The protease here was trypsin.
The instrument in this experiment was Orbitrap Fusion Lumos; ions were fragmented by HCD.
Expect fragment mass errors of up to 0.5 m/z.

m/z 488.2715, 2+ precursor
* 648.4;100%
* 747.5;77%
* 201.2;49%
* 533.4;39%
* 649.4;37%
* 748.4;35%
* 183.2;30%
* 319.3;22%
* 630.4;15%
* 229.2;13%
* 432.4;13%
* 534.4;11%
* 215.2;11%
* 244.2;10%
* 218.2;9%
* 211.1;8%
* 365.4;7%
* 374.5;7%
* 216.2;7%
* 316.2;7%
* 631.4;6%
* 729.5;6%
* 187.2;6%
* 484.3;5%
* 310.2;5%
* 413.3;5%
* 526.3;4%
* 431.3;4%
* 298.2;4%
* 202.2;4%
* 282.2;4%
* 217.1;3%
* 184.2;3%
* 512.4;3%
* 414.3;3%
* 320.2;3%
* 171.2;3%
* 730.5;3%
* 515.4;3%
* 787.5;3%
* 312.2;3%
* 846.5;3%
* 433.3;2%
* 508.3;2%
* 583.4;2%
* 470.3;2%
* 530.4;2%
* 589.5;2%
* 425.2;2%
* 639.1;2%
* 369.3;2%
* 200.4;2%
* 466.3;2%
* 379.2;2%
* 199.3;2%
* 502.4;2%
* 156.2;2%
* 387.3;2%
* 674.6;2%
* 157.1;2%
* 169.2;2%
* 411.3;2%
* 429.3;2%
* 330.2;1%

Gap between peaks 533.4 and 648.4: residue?
Here the gap is 115.0, a match for aspartate (D) with its residue mass of 115.0.

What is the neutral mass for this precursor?
A neutral mass of 974.528 Da follows from (m/z − 1.00728) × 2.

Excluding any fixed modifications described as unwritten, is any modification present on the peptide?
No reportable modification.

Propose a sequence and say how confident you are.
EVVDTLTAK 0.99

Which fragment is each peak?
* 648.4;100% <y6>
* 747.5;77% <y7>
* 201.2;49% <a2>
* 533.4;39% <y5>
* 649.4;37% <y6 isotope>
* 748.4;35% <y7 isotope>
* 183.2;30% <?>
* 319.3;22% <y3>
* 630.4;15% <y6-H2O>
* 229.2;13% <b2>
* 432.4;13% <y4>
* 534.4;11% <y5 isotope>
* 215.2;11% <?>
* 244.2;10% <?>
* 218.2;9% <y2>
* 211.1;8% <b2-H2O>
* 365.4;7% <?>
* 374.5;7% <?>
* 216.2;7% <?>
* 316.2;7% <?>
* 631.4;6% <?>
* 729.5;6% <y7-H2O>
* 187.2;6% <?>
* 484.3;5% <?>
* 310.2;5% <b3-H2O>
* 413.3;5% <?>
* 526.3;4% <b5-H2O>
* 431.3;4% <?>
* 298.2;4% <?>
* 202.2;4% <?>
* 282.2;4% <?>
* 217.1;3% <?>
* 184.2;3% <?>
* 512.4;3% <?>
* 414.3;3% <?>
* 320.2;3% <?>
* 171.2;3% <?>
* 730.5;3% <?>
* 515.4;3% <y5-H2O>
* 787.5;3% <?>
* 312.2;3% <?>
* 846.5;3% <y8>
* 433.3;2% <y4 isotope>
* 508.3;2% <?>
* 583.4;2% <?>
* 470.3;2% <?>
* 530.4;2% <?>
* 589.5;2% <?>
* 425.2;2% <b4-H2O>
* 639.1;2% <?>
* 369.3;2% <?>
* 200.4;2% <?>
* 466.3;2% <?>
* 379.2;2% <?>
* 199.3;2% <?>
* 502.4;2% <?>
* 156.2;2% <?>
* 387.3;2% <?>
* 674.6;2% <?>
* 157.1;2% <?>
* 169.2;2% <?>
* 411.3;2% <?>
* 429.3;2% <?>
* 330.2;1% <?>

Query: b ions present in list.
b2.

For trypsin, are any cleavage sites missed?
None present.